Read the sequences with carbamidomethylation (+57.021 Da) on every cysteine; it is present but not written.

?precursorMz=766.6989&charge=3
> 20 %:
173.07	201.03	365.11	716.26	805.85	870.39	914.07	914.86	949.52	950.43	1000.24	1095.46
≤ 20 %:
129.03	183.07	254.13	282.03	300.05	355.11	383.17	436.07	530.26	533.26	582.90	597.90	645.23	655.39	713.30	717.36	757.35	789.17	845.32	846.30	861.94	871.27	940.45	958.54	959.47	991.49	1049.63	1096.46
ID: EAVTASEGEDDVHLEADNIRK
ID confidence: 99%
Elemental formula: C94H152N28O39 | Precursor error: -1.0 ppm | Backbone bonds with an ion: 15 of 20 | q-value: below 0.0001 | From protein: Centrosome-associated zinc finger protein Cp190 (Cp190, Q24478) | Measured neutral mass: 2297.075 Da | Stretches of unproven order: E1-A2, G8-E9, N18-K21
Fragment annotation:
y4: 530.26
y5: 645.23
y6: 716.26
y7: 845.32
y8: 958.54
y9: 1095.46
y10(2+): 597.90
y11(2+): 655.39
y12(2+): 713.30
y14(2+): 805.85
y15(2+): 870.39
y16(2+): 914.07
y17(2+): 949.52
y18(2+): 1000.24
y19(2+): 1049.63
b2: 201.03
b3: 300.05
y1-H2O: 129.03
b2-H2O: 183.07
b3-H2O: 282.03
b4-H2O: 383.17
a2: 173.07
y8-H2O or y17-H2O(2+): 940.45
y6 iso1: 717.36
y8 iso1: 959.47
y9 iso1: 1096.46

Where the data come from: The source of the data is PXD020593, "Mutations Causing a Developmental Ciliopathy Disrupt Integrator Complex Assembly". Organisms in this study: Drosophila melanogaster and Homo sapiens. Experimental condition: strain: S2. The protease used was trypsin. Acquired on Orbitrap Fusion. Low-resolution MS/MS; allow 0.5 m/z on fragment masses.